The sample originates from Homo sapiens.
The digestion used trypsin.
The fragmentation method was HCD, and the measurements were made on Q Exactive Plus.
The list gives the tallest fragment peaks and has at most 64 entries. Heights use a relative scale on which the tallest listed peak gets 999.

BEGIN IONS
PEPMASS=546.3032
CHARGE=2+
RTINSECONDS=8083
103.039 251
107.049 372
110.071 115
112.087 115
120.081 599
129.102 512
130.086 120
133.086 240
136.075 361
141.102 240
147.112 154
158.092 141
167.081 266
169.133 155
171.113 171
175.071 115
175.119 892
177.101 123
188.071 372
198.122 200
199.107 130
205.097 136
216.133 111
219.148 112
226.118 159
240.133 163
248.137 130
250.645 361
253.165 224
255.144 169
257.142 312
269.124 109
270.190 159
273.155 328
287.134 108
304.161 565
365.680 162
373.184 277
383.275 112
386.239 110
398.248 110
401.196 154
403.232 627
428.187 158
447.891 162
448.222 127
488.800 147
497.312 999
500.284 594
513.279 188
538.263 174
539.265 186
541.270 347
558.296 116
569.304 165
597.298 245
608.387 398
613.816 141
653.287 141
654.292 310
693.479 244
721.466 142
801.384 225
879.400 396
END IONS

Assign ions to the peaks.
112.087 [R-NH3 immonium], 129.102 [y1-H2O], 130.086 [y1-NH3], 147.112 [y1], 216.133 [y2-H3PO4], 253.165 [b2-NH3], 270.190 [b2], 273.155 [y3-H3PO4], 383.275 [b3], 386.239 [y4-H3PO4], 497.312 [prec-H3PO4++], 608.387 [b5], 693.479 [a6], 721.466 [b6]

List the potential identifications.
LRLPQIGS(ph)K
Probability correct: 0.99

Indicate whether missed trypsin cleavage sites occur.
The enzyme failed to cut after R2, giving a count of 1.

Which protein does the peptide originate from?
Ubiquitin carboxyl-terminal hydrolase 6 (USP6, P35125), residues 1207 to 1215 (shared; other genes: 1).